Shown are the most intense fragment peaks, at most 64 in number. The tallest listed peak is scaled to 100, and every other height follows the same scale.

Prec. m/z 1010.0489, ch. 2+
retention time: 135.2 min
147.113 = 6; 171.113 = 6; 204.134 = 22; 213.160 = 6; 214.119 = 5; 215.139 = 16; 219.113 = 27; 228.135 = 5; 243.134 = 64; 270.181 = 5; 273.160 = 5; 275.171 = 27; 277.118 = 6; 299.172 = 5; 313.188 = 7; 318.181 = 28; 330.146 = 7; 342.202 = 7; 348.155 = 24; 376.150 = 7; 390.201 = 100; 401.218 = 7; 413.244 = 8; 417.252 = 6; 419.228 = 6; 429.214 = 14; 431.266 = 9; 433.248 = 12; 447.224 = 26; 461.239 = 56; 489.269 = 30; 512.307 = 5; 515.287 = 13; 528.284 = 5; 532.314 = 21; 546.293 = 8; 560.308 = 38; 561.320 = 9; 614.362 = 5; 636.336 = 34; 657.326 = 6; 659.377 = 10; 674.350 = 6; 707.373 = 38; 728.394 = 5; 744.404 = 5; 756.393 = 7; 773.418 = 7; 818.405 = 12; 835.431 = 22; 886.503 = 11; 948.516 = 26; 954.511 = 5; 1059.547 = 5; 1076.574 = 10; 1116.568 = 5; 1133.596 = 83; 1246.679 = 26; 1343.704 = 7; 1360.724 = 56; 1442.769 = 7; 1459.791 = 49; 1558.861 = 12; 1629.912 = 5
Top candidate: LEFAVVNLGQLQAFVDAGK (0.99)
Theoretical neutral mass: 2018.0837 Da
Mass error: -0.2 ppm
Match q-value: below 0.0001
Source protein: Large ribosomal subunit protein uL15 (rplO, A1B047)
Fragment ions:
147.113,y1
204.134,y2
275.171,y3
489.269,y5
636.336,y6
707.373,y7
835.431,y8
948.516,y9
1076.574,y10
1133.596,y11
1246.679,y12
1360.724,y13
1459.791,y14
1558.861,y15
243.134,b2
390.201,b3
461.239,b4
560.308,b5
659.377,b6
773.418,b7
886.503,b8
1629.912,b15
818.405,y8-17
1059.547,y10-17
1116.568,y11-17
1343.704,y13-17
1442.769,y14-17
756.393,b7-17
215.139,a2
433.248,a4
532.314,a5
171.113,internal AV
214.119,internal VN
219.113,internal FA
228.135,internal NL
270.181,internal AVV
277.118,internal EF
299.172,internal LGQ
313.188,internal VVN
318.181,internal FAV
330.146,internal EFA-18
348.155,internal EFA
417.252,internal FAVV
447.224,internal EFAV

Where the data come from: The biological material was derived from Paracoccus denitrificans PD1222. Sample details: strain: PD1222; material: cells; time: mid-exponential phase; extract: SDS lysate, tryptic peptides (SP3). Proteins were proteolysed with trypsin. Instrument used: Q Exactive.